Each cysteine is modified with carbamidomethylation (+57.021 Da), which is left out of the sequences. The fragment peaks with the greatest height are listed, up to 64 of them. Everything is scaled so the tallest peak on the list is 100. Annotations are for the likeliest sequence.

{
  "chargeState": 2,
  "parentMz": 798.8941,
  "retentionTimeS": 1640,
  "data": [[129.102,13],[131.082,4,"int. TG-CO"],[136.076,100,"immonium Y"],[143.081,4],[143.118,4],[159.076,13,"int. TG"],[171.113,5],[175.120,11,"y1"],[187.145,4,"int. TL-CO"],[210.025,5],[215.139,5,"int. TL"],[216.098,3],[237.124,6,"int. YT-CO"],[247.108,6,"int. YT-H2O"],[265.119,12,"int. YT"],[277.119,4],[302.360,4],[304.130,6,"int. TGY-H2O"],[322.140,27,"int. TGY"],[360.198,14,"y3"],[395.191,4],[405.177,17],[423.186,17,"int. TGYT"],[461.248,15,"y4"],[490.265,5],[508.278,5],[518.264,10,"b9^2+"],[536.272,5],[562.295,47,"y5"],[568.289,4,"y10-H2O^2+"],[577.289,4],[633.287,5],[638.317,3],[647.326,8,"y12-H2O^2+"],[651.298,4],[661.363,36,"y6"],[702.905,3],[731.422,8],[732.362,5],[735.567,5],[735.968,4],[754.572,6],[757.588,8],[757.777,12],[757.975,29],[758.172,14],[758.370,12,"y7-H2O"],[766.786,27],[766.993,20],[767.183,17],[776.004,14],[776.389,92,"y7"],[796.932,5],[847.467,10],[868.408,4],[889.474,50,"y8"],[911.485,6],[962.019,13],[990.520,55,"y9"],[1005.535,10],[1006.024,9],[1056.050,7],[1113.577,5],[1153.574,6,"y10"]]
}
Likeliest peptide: ERTGYTLDVTTGQR [very likely]
Mods: none
Calculated mass: 1595.7903 Da
Precursor mass error: -10.5 ppm
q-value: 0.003
Precursor neutral mass: 1595.774 Da
Termini: one end was not made by the enzyme

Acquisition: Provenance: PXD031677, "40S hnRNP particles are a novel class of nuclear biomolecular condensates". This one is from Homo sapiens. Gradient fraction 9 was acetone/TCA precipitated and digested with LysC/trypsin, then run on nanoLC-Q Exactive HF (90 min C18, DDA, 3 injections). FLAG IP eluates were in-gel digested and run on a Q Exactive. The sample was digested using trypsin.